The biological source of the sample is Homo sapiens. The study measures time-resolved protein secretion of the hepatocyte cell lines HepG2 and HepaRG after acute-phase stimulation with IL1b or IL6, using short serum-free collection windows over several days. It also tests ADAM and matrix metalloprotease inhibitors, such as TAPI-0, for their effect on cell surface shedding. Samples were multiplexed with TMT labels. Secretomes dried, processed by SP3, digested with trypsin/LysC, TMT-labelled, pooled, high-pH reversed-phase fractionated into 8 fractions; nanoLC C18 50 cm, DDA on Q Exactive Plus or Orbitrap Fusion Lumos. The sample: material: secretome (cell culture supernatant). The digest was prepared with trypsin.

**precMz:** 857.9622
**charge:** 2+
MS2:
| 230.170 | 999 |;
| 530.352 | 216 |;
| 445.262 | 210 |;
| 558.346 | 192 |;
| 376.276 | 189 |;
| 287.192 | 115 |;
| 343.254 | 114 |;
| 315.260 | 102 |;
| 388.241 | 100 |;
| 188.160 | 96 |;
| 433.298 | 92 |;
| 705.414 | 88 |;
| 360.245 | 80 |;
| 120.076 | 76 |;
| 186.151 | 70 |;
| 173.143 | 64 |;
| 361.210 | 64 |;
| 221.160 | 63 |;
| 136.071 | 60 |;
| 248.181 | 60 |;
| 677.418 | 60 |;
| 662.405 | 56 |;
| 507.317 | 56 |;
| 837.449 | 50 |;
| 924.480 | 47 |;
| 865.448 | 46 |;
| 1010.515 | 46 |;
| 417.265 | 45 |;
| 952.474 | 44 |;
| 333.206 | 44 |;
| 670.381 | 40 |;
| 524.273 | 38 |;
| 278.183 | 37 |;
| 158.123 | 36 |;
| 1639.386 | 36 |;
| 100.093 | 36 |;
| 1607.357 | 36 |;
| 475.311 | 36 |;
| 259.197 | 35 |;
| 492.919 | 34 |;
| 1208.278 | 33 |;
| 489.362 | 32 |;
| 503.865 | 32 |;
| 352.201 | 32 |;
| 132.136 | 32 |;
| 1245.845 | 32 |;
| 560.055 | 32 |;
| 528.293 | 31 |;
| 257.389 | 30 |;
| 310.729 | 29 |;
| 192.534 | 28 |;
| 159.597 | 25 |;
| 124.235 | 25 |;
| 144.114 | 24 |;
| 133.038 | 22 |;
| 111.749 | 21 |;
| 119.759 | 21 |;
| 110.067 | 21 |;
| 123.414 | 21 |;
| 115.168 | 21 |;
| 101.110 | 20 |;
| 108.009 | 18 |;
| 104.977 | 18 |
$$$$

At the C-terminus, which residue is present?
It is lysine (K).

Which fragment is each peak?
230.170,intact tag
259.197,a1
287.192,b1
360.245,a2
376.276,y1
388.241,b2
417.265,a3
433.298,y2
445.262,b3
530.352,a4
558.346,b4
662.405,y4
677.418,a5
705.414,b5
837.449,a6
865.448,b6
924.480,a7
952.474,b7
1010.515,y7

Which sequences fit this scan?
#1 [TMT6plex]-GTGLFC[Carbamidomethyl]STTQGK[TMT6plex]: 99%

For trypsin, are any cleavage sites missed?
The peptide contains none.